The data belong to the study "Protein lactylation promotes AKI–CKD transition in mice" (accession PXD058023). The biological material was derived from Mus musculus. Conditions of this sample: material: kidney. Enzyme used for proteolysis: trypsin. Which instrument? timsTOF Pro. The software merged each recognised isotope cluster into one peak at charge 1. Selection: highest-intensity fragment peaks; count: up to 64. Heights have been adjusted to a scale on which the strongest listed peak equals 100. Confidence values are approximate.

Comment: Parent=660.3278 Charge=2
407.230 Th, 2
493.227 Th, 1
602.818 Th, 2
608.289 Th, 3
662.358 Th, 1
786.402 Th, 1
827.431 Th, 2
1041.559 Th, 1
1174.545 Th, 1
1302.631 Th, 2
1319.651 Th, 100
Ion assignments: {"407.23": "y3", "827.43": "y6", "1041.56": "y7", "602.82": "y8++", "493.23": "b3", "1319.65": "precursor"}
Match: DYK[+86.0368]EYKPYK
Confidence: toss-up, 40%
Precursor neutral mass: 1318.641 Da